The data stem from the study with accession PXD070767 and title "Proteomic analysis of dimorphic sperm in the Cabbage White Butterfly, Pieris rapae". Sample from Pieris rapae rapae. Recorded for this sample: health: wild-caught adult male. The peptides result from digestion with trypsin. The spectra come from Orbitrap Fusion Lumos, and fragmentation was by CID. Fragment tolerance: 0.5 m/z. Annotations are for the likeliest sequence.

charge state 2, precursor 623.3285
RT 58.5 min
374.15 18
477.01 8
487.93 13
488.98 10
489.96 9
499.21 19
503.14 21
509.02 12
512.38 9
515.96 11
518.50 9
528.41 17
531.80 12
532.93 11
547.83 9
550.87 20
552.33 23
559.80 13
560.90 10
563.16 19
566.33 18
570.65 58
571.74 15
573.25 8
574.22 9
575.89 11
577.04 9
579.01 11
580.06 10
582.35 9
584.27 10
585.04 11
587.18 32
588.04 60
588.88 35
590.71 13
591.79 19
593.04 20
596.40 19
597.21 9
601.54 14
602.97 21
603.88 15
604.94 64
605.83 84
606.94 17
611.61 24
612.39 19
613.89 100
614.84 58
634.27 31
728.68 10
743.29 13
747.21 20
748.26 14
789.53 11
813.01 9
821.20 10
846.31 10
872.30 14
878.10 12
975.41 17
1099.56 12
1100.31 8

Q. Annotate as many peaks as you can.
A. {"y3": 374.15, "y4": 503.14, "y5": 634.27, "y6": 747.21, "y7": 846.31, "y8": 975.41, "y9^2+": 552.33, "y10^2+": 588.04, "b5": 499.21, "b7": 743.29, "b8": 872.30, "b10": 1099.56, "prec-H2O^2+": 613.89}

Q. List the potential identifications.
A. AAQEVLMENIK (99%)

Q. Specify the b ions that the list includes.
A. b5, b7, b8 and b10.

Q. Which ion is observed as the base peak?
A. The signal at m/z 613.89 is annotated prec-H2O^2+: the whole peptide after loss of water.

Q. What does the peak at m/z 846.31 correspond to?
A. That peak, m/z 846.31, is y7: the last 7 residues (VLMENIK), charge 1+.

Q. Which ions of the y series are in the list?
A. y3, y4, y5, y6, y7, y8, y9 and y10.